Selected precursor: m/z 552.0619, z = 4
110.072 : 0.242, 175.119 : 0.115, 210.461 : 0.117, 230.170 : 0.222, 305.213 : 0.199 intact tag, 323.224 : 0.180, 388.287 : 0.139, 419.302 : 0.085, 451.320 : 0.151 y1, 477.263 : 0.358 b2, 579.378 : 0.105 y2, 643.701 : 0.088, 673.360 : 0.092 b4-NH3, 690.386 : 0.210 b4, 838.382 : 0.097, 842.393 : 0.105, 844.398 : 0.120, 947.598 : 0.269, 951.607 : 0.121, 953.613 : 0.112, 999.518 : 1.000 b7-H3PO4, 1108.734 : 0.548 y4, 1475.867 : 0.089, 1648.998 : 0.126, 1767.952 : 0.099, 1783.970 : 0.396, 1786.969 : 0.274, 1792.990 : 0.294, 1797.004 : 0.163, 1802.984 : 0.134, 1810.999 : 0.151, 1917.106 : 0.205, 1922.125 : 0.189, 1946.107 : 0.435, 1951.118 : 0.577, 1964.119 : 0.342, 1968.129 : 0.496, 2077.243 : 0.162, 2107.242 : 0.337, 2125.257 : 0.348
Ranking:
1. (tmtpro)-GDGRPET(ph)PK(tmtpro)QK(tmtpro) - almost certain, 99%
Modifications: a TMTpro tag on the N-terminus, phosphorylation on T7, a TMTpro tag on K9 and a TMTpro tag on K11
Theoretical neutral mass: 2204.2136 Da
Precursor error: +2.2 ppm
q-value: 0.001

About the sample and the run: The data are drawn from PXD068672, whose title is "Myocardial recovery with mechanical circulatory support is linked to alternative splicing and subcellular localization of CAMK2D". Derived from Homo sapiens. Sample details: material: left ventricular myocardium. The proteins had been digested by trypsin. These spectra were measured on Q Exactive HF-X. Peaks come from MaxQuant's processed lists, in which most multiply charged fragments are given as 1+.